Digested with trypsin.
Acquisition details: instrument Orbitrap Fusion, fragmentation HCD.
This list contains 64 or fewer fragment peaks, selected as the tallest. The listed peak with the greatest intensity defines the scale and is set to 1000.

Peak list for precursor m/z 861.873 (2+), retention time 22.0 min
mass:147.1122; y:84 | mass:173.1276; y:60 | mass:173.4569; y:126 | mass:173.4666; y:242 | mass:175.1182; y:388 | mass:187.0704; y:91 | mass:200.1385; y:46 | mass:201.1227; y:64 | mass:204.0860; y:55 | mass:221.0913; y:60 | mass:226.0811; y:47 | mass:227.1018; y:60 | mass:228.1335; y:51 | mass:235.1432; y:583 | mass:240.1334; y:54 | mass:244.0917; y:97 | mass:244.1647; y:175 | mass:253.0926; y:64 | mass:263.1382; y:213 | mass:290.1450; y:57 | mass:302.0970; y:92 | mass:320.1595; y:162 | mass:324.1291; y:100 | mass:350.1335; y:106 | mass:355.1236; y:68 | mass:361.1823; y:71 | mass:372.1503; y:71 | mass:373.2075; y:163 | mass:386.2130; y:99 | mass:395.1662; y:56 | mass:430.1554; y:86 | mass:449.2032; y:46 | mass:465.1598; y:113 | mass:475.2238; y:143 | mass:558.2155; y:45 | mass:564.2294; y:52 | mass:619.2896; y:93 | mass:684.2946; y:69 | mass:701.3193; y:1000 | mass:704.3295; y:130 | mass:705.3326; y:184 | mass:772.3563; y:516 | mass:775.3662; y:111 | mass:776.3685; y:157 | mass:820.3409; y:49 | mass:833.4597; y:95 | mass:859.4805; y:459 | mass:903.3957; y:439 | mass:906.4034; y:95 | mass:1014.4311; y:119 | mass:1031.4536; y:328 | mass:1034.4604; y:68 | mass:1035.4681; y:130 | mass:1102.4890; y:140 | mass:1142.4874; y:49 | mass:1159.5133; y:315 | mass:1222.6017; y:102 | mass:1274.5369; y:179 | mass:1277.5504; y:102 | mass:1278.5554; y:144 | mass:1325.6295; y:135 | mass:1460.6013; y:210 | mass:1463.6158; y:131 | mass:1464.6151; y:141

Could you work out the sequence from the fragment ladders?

The precursor, m/z 861.873 with charge state 2+, has neutral mass 1721.731 Da.

y series from the C-terminal end, starting value H2O + H+ (19.018):
y1 175.1182: +156.1004 = R
y2 290.1450: +115.0268 = D
y3 361.1823: +71.0373 = A
y4 475.2238: +114.0415 = N
y6 701.3193: +226.0955 = a gap that may be E + P (this step gives no order)
y7 772.3563: +71.0370 = A
y8 903.3957: +131.0394 = M
y9 1031.4536: +128.0579 = Q
y10 1102.4890: +71.0354 = A
y11 1159.5133: +57.0243 = G
y12 1274.5369: +115.0236 = D
y? 1460.6013: +186.0644 = a gap that may be W, or A + D, or E + G (this step gives no order)
From: last y ion; to: whole peptide (MH+); difference: 262.14 = a gap that may be V + Y (this step gives no order)

Starting from a proton (1.007), the b series reads from the N-terminus:
b2 263.1382: +262.1309 = a gap that may be V + Y (this step gives no order)
b3 320.1595: +57.0213 = G
b4 449.2032: +129.0437 = E
b5 564.2294: +115.0262 = D
b? 820.3409: +256.1115 = possibly Q + Q

From these steps alone: <262.1309>GEDGAQMA<226.0955>NADR.

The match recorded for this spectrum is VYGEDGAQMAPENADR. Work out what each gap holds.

262.1309 Da is VY, whose residues add up to 262.132.
226.0955 Da is PE, whose residues add up to 226.095.
The peptide's calculated mass is 1721.732 Da.

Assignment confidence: secure
Fragment ions: [(175.1182, "y(1)+"), (187.0704, "internal GE"), (221.0913, "internal YG"), (226.0811, "internal EN-H2O"), (227.1018, "internal PE"), (235.1432, "a(2)+"), (244.0917, "internal EN"), (263.1382, "b(2)+"), (290.1450, "y(2)+"), (302.0970, "internal GED"), (320.1595, "b(3)+"), (350.1335, "internal YGE"), (361.1823, "y(3)+"), (372.1503, "internal DGAQ"), (430.1554, "internal ENAD"), (449.2032, "b(4)+"), (465.1598, "internal YGED"), (475.2238, "y(4)+"), (564.2294, "b(5)+"), (684.2946, "y(6)-NH3+"), (701.3193, "y(6)+"), (772.3563, "y(7)+"), (820.3409, "b(8)+"), (903.3957, "y(8)+"), (1014.4311, "y(9)-NH3+"), (1031.4536, "y(9)+"), (1102.4890, "y(10)+"), (1142.4874, "y(11)-NH3+"), (1159.5133, "y(11)+"), (1274.5369, "y(12)+"), (1460.6013, "y(14)+")]